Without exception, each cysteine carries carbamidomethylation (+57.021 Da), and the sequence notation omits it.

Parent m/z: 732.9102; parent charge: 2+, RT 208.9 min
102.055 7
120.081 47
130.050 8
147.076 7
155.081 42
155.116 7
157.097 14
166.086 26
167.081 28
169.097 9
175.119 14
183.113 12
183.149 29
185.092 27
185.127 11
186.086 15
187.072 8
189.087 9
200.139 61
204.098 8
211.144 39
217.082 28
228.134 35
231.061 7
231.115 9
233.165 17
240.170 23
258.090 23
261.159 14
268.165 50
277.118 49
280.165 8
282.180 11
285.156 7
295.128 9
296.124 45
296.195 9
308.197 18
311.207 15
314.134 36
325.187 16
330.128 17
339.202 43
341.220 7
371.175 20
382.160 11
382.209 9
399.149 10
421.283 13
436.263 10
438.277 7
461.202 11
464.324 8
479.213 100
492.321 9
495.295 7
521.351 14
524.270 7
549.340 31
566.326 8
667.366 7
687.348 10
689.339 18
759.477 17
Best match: NLPGIAPLPLPSEF, very high
Modifications: none
Formula: C70H109N15O19
Theoretical neutral mass: 1463.8024 Da
Mass error: +2.3 ppm
Bond coverage: 9 of 13
Protein: Golgi reassembly-stacking protein 2 (GORASP2, Q9H8Y8)
Residues: 351-364
Observed mass: 1463.806 Da
Residues the ladder does not order: N1-L2, P7-L10
Marked peaks:
imm E	102.055
imm F	120.081
y1	166.086
a2	200.139
b2	228.134
int LPG	268.165
y2-H2O	277.118
int IAP	282.180
y2	295.128
int PSE-H2O	296.124
int PLP	308.197
int PSE	314.134
b3	325.187
int PGIA	339.202
y3	382.160
b4	382.209
int PLPL	421.283
y4-H2O	461.202
y4	479.213
b5	495.295
int PLPSE	524.270
int PGIAPL	549.340
b6	566.326

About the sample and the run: The sample derives from Homo sapiens. Recorded for this sample: material: breast tumour tissue (FFPE) spiked with super-SILAC mix. How were the ions fragmented? By HCD.